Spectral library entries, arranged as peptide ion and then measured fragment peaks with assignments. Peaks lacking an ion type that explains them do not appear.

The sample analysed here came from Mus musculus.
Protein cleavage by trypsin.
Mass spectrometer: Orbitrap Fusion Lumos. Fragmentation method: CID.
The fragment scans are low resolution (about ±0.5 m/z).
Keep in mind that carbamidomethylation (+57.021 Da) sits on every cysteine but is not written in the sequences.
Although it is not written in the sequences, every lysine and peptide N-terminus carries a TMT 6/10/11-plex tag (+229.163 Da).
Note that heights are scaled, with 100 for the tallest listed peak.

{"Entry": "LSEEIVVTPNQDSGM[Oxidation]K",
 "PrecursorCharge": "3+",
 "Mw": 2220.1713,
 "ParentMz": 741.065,
 "mz": [376.2, 450.8, 500.3, 550.9, 561.4, 590.2, 611.8, 661.4, 667.3, 711.3, 782.4, 801.4, 882.5, 900.4, 901.5, 999.5, 1000.5, 1100.6, 1101.5, 1121.5, 1122.4, 1222.6],
 "intensity": [10, 19, 32, 44, 100, 5, 75, 19, 14, 11, 14, 22, 8, 29, 10, 40, 21, 42, 19, 32, 18, 18],
 "ann": ["y1", "b6++", "b7++", "b8++", "y8++", "b9-H2O++", "y9++", "y10++", "y4", "y11++ or b11-H2O++", "y5", "b5", "b6-H2O", "b6", "b6 isotope", "b7", "b7 isotope", "b8", "b8 isotope", "y8", "y8 isotope", "y9"]}
Match confidence: 0.99

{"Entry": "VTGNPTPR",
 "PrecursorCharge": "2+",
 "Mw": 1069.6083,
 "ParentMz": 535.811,
 "mz": [255.2, 301.2, 329.2, 430.3, 470.1, 526.9, 601.3, 602.3, 641.3, 698.4, 742.3, 799.4],
 "intensity": [17, 16, 24, 8, 17, 100, 36, 10, 7, 7, 33, 31],
 "ann": ["y2-NH3", "a1", "b1", "b2", "y4", "parent-H2O++", "b4", "b4 isotope", "y6", "b5", "y7", "b6"]}
Match confidence: 0.98

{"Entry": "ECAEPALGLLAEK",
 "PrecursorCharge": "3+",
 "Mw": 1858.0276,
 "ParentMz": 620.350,
 "mz": [376.3, 377.3, 491.9, 501.1, 505.3, 506.3, 529.5, 558.3, 576.4, 577.3, 585.6, 642.6, 678.1, 689.5, 690.5, 719.3, 742.7, 1057.5, 1058.5],
 "intensity": [58, 12, 10, 11, 58, 23, 65, 11, 65, 26, 44, 100, 96, 15, 8, 7, 30, 11, 8],
 "ann": ["y1", "y1 isotope", "b7-H2O++", "b7++ or b2-H2O", "y2", "y2 isotope", "b8++", "y3-H2O", "y3", "y3 isotope", "b9++", "b10++", "b11++", "y4", "y4 isotope", "b4", "b12++", "b8", "b8 isotope"]}
Match confidence: 0.99